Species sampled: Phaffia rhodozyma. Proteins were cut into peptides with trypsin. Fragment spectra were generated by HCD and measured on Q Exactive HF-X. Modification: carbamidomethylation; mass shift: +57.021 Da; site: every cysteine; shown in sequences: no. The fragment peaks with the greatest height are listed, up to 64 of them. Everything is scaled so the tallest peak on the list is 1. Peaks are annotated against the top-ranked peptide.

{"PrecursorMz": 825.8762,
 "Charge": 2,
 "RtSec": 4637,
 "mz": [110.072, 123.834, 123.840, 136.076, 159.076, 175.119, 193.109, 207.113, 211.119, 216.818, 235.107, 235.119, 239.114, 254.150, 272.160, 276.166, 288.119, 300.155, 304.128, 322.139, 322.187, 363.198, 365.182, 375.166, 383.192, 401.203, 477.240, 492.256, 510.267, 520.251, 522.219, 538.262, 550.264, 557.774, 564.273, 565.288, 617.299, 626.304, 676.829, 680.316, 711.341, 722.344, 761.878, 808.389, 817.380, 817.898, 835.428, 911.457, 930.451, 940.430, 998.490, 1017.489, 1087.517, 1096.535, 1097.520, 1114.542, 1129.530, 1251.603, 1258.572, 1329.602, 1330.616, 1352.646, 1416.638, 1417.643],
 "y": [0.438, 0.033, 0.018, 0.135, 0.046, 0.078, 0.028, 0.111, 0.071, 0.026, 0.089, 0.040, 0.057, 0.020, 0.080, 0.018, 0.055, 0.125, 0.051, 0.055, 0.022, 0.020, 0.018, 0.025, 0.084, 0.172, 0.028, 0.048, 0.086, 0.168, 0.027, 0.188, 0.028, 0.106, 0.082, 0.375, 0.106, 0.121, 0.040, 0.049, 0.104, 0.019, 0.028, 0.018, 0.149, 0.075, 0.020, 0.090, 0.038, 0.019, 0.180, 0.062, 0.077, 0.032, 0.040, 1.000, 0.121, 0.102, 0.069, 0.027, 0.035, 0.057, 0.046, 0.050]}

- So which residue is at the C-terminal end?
  R = arginine.

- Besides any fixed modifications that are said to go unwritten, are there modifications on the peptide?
  No, none.

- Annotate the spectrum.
  175.119 (y1 +R) | 276.166 (y2 +T) | 363.198 (y3 +S) | 477.240 (y4 +N) | 564.273 (y5 +S) | 711.341 (y6 +F) | 911.457 (y8 +SL) | 998.490 (y9 +S) | 1129.530 (y10 +M) | 1258.572 (y11 +E) | 1329.602 (y12 +A) | 1416.638 (y13 +S) | 235.107 (b2 +YA) | 322.139 (b3 +S) | 522.219 (b5 +AE) | 304.128 (b3-H2O) | 375.166 (b4-H2O) | 207.113 (a2) | 288.119 (int(SAE)) | 136.076 (Y immonium) | 1330.616 (y12 M+1) | 1417.643 (y13 M+1)

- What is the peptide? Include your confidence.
  YASAEMSSLFSNSTR
Estimated confidence: 0.99

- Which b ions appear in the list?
  b2, b3 and b5.